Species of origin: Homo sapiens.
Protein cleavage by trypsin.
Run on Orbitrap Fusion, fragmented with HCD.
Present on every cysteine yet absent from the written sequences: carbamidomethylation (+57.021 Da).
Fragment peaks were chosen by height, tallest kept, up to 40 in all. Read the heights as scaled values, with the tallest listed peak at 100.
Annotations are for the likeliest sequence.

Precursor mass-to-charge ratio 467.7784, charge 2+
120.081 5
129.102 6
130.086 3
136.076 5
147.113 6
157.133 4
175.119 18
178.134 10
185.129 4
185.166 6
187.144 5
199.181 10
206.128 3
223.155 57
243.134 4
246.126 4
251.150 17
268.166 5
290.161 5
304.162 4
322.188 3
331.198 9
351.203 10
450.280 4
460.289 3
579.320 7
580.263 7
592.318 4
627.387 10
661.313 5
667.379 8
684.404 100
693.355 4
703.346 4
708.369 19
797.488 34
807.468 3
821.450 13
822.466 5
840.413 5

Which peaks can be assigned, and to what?
y1 = 175.119 | y2 = 304.162 | y5 = 627.387 | y6 = 684.404 | y7 = 797.488 | b2 = 251.150 | y6-17 = 667.379 | b3-18 = 290.161 | a2 = 223.155 | LE internal = 243.134 | IGP internal = 268.166

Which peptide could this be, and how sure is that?
HIGPLLER
P(correct): 99%

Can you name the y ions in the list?
y1, y2, y5, y6 and y7.

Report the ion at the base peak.
The ion y6 gives the peak at m/z 684.404; it corresponds to the last 6 residues (GPLLER), charge 1+.

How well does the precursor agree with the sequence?
The calculated value is m/z 467.7771, and the resulting error is +2.8 ppm.